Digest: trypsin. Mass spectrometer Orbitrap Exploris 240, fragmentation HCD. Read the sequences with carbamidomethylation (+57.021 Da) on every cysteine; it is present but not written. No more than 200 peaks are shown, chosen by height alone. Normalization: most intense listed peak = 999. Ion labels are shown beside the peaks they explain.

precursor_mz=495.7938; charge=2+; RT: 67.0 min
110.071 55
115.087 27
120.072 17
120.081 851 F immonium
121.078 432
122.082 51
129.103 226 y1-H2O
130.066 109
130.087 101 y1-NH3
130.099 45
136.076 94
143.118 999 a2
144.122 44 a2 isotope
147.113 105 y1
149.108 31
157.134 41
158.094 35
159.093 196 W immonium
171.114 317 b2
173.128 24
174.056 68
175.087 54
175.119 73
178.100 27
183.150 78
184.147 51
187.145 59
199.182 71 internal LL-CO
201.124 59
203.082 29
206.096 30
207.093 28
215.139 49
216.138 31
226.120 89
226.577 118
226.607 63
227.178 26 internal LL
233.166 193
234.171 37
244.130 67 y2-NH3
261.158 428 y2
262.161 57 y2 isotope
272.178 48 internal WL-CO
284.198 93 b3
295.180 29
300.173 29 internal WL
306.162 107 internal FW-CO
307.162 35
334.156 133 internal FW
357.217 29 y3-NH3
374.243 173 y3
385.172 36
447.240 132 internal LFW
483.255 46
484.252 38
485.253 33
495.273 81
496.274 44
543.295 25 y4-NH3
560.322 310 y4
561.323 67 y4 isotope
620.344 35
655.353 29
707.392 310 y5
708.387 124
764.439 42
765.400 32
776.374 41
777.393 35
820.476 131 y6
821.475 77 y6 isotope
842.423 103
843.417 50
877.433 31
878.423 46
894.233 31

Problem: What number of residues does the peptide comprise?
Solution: 8 amino acid residues.

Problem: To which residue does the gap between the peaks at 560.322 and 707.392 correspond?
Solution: Between the peaks lies a gap of 147.070, matching phenylalanine (F), for which the residue mass is 147.068.

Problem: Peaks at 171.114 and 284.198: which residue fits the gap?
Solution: The residue mass of leucine or isoleucine (L/I) is 113.084, which matches the gap of 113.084.

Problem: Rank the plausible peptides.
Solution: GLLFWLNK (high, 99%)

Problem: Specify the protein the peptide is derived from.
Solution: Transmembrane protein (Q8LDU3), residues 110 to 117 (other genes whose proteins hold it: 1).

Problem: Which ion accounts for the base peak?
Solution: m/z: 143.118 | Ion: a2 | Description: the first 2 residues (GL), charge 1+, minus CO

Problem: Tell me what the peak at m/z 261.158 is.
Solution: The identity of the m/z 261.158 peak is y2: the last 2 residues (NK), charge 1+.

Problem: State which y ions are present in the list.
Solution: y1, y2, y3, y4, y5 and y6.